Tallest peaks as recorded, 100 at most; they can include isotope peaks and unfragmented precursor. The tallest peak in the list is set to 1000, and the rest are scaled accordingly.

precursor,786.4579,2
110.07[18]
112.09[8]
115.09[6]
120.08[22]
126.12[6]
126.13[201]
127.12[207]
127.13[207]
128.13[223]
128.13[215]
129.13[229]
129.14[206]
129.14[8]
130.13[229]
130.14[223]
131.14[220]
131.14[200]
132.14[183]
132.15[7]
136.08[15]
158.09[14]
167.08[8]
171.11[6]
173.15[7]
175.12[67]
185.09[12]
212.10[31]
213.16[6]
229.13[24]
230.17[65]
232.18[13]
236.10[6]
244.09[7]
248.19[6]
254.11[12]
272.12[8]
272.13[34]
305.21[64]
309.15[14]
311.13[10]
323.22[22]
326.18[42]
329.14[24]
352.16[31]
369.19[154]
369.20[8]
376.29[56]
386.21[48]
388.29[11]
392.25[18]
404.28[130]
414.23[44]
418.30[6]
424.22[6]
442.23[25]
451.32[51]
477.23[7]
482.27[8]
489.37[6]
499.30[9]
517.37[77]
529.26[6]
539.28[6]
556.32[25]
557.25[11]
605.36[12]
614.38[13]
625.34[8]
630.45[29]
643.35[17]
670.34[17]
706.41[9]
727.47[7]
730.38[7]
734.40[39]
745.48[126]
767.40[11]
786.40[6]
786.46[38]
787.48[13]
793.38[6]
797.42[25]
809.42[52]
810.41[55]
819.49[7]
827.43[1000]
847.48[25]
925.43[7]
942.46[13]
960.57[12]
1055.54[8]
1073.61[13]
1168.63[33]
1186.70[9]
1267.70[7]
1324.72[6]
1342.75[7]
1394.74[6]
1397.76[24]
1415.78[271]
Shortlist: {"(+304.21)-VLIDPSSGLPNR": "very strong"}
Error: +0.6 ppm | Backbone bonds with an ion: 10 of 11 | Protein: Proteasome inhibitor PI31 subunit (Psmf1, Q8BHL8) | Position in protein: 220-231 | Observed mass: 1570.901 Da | Residues whose order the peaks leave open: P10-N11
Explained peaks:
y1: 175.12
y3: 386.21
y4: 499.30
y5: 556.32
y6: 643.35
y7: 730.38
y8: 827.43
y9: 942.46
y10: 1055.54
y11: 1168.63
b1: 404.28
b2: 517.37
b3: 630.45
b4: 745.48
b8: 1073.61
b9: 1186.70
y1-17: 158.09
y2-17: 272.13
y3-17: 369.19
y4-17: 482.27
y6-18: 625.34
y8-18: 809.42
y8-17: 810.41
y9-17: 925.43
b4-18: 727.47
a1: 376.29
a2: 489.37
prec^2: 786.46
int. PS-18: 167.08
int. GL: 171.11
int. PS: 185.09
int. PN: 212.10
int. PSS: 272.12
int. PSSG: 329.14
int. PSSGL: 442.23
int. PSSGLP: 539.28
imm R-17: 112.09
whole tag: 305.21
reporter ion: 126.12
reporter ion: 126.13
reporter ion: 127.12
reporter ion: 127.13
reporter ion: 128.13
reporter ion: 128.13
reporter ion: 129.13
reporter ion: 129.14
reporter ion: 129.14
reporter ion: 130.13
reporter ion: 130.14
reporter ion: 131.14
reporter ion: 131.14
reporter ion: 132.14
reporter ion: 132.15

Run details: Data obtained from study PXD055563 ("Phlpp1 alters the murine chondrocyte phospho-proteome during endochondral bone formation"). The sample was prepared from Mus musculus. Recorded for this sample: material: chondrocytes; extract: total protein (unenriched); fraction: 10. The proteins were cleaved with trypsin. Data were collected on Orbitrap Fusion Lumos.